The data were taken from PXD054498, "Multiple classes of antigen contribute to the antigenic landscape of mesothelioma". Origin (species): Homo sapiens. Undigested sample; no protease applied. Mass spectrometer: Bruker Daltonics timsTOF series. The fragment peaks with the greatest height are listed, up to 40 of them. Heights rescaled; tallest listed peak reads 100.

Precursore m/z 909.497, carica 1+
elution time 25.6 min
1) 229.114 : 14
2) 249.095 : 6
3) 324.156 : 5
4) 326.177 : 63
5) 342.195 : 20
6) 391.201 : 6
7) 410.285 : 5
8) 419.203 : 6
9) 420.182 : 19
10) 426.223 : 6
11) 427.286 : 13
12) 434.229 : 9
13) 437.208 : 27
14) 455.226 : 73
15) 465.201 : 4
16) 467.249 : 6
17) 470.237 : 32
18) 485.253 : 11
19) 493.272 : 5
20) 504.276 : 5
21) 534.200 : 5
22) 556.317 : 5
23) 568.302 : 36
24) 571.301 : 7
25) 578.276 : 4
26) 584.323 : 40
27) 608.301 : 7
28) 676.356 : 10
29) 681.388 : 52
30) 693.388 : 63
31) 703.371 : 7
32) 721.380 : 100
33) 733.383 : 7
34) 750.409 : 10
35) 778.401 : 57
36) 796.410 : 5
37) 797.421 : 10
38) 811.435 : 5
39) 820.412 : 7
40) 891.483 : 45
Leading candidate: DILIEHGL (low, 50%); alternatively VEIIEHGL (low, 40%)
The evidence is split between these peptides.
Peak labels, taking the likeliest candidate:
* 229.114 = b2
* 326.177 = y3
* 342.195 = b3
* 437.208 = y4-H2O
* 455.226 = y4
* 493.272 = int. LIEH
* 568.302 = y5
* 584.323 = b5
* 681.388 = y6
* 693.388 = a6
* 703.371 = b6-H2O
* 721.380 = b6
* 750.409 = a7
* 778.401 = b7
* 891.483 = precursor-H2O